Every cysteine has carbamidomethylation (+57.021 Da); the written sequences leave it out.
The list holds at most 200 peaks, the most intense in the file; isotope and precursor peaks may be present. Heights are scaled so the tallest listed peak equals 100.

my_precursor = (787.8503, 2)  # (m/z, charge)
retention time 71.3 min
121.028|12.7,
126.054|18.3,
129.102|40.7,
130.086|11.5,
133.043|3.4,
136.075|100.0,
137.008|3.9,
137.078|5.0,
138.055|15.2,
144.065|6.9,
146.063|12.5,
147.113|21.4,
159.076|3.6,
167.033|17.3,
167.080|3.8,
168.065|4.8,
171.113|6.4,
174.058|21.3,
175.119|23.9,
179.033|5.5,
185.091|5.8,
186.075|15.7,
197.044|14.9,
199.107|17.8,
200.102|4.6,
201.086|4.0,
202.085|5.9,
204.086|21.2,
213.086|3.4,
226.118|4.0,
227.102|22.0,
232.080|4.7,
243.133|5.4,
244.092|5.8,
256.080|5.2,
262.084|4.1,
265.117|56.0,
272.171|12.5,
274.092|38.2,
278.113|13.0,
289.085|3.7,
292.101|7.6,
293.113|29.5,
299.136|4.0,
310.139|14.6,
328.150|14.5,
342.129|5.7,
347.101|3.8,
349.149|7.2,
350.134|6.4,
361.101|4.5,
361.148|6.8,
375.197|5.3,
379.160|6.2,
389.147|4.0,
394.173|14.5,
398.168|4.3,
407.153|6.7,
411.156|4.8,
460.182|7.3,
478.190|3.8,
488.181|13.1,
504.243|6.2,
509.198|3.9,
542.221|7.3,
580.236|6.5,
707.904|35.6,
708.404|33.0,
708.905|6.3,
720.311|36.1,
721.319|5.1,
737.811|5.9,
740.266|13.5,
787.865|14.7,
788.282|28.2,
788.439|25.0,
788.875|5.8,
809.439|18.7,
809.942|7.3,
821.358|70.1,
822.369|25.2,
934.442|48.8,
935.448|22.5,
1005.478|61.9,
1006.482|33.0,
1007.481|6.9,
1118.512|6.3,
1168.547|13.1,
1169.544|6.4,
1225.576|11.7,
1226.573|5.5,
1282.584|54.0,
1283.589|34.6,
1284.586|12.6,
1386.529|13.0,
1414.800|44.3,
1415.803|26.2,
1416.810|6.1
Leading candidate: YEGGYALTSEEAER [0.99]
PTMs: none
Theoretical neutral mass: 1573.6896 Da
Mass error: -2.3 ppm
Share of listed intensity explained: 45%
Backbone bonds with an ion: 10 of 13
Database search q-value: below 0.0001
Observed mass: 1573.686 Da
Peak labels:
ion	m/z
imm(Y)	136.08
imm(Y) isotope	137.08
y1	175.12
internal EA	201.09
internal EGG	244.09
a2	265.12
internal GGY	278.11
b2	293.11
internal GGYA	349.15
b3	350.13
y3	375.20
a4	379.16
b4-18	389.15
b4	407.15
y4	504.24
y6	720.31
y6 isotope	721.32
y7	821.36
y8	934.44
y8 isotope	935.45
y9	1005.48
y9 isotope	1006.48
y9 2nd isotope	1007.48
y10	1168.55
y10 isotope	1169.54
y11	1225.58
y11 isotope	1226.57
y12	1282.58
y12 isotope	1283.59
y12 2nd isotope	1284.59

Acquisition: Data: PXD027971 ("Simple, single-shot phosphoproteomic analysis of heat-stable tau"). The study covers Macaca mulatta and Rattus norvegicus. Experimental condition: material: dorsolateral prefrontal cortex; time: 25.3 years of age; age group: aged; extract: heat-stable fraction, total lysate (unenriched). Proteolysis: trypsin. Acquisition instrument: Q Exactive.